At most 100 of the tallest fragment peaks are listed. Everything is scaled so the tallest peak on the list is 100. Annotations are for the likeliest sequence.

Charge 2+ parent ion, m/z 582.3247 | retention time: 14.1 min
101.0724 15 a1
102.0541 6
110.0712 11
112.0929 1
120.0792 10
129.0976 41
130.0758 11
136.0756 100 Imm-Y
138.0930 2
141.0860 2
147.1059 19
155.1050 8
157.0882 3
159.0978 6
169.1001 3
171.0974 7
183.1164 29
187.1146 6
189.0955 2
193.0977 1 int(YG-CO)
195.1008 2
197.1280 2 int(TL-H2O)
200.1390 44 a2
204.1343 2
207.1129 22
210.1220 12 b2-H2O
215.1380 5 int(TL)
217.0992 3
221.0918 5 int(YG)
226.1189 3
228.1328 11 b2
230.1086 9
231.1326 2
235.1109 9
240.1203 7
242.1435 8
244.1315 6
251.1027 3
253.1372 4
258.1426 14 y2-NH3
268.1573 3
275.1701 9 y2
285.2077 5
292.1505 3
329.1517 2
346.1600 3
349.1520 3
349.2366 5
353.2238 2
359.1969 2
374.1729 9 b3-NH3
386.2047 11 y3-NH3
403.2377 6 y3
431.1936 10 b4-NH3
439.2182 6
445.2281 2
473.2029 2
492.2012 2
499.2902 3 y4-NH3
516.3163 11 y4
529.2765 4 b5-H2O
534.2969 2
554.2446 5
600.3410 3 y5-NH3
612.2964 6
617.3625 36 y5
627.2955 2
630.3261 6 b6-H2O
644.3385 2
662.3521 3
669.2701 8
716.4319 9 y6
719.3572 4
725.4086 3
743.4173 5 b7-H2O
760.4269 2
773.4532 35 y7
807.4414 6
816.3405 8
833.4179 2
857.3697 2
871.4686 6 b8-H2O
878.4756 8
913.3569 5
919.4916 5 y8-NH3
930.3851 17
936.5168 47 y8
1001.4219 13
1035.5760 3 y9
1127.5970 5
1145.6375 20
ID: QVYGVTLQQK
ID confidence: 99%
Modifications: none
Chemical formula: C52H86N14O16
Monoisotopic mass: 1162.6346 Da
Mass error: +0.2 ppm
Bond coverage: 8 of 9
Observed mass: 1162.635 Da
Stretches of unproven order: Q9-K10

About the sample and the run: Digest: trypsin.